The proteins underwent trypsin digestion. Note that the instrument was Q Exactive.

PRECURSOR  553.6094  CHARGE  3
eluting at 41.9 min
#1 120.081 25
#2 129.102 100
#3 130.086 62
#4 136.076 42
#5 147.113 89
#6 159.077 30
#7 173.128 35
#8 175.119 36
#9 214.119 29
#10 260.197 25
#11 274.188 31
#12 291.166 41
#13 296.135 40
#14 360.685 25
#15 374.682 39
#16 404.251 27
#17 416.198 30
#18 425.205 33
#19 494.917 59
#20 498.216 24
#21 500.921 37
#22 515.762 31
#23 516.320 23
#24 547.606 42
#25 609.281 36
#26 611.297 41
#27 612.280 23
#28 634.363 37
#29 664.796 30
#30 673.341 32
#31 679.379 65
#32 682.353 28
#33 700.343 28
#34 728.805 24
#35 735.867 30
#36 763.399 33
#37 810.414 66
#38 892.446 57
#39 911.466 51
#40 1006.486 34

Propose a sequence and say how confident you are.
TGHAMLHTMYGQALK
Reliability: 0.99

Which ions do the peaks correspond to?
147.113 -> y_1; 260.197 -> y_2; 516.320 -> y_5; 679.379 -> y_6; 810.414 -> y_7; 911.466 -> y_8; 682.353 -> y_12 2+; 500.921 -> y_13 3+; 159.077 -> b_2; 296.135 -> b_3; 498.216 -> b_5; 611.297 -> b_6; 374.682 -> b_7 2+; 425.205 -> b_8 2+; 664.796 -> b_12 2+; 129.102 -> y_1-H2O; 130.086 -> y_1-NH3; 515.762 -> y_9-H2O 2+; 673.341 -> y_12-H2O 2+; 416.198 -> b_8-H2O 2+; 547.606 -> precursor-H2O 3+; 136.076 -> imm Y